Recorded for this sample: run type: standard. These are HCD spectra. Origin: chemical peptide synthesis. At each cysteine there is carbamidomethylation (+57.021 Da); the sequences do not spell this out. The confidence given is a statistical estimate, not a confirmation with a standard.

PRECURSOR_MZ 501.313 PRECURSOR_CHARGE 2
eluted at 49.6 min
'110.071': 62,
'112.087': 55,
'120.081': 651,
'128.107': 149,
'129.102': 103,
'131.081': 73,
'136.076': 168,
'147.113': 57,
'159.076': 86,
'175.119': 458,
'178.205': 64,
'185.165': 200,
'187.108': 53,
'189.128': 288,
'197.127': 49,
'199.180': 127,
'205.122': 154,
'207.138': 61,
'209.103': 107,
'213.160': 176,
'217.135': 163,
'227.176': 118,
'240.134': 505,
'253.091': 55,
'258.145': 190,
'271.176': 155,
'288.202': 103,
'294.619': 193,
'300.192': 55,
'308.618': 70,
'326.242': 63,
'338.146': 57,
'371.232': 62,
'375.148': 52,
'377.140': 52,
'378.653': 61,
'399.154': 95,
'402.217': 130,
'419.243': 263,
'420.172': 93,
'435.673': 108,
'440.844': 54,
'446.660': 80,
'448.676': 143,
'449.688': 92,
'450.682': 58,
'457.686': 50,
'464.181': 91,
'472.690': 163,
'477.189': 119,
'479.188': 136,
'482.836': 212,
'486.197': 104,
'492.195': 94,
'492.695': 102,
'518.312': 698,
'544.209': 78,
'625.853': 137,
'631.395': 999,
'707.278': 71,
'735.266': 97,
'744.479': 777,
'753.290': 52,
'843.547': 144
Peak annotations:
ion	m/z
y1 +R	175.119
y2 +L	288.202
y3 +M	419.243
y4 +V	518.312
y5 +L	631.395
y6 +L	744.479
y7 +V	843.547
b2 +AS	159.076
b3 +V	258.145
b4 +L	371.232
y2-NH3	271.176
y3-NH3	402.217
b3-H2O	240.134
a2	131.081
int(VL-CO)	185.165
int(SV)	187.108
int(LL-CO)	199.180
int(VL)	213.160
int(LL)	227.176
int(SVL)	300.192
int(VLL)	326.242
imm R-NH3	112.087
Ranked matches:
- ASVLLVMLR, probability 99%
Chemical formula: C45H84N12O11S
Theoretical neutral mass: 1000.6103 Da
Share of listed intensity explained: 53%
Bonds covered: 7 of 8
Order not shown by the fragments: A1-S2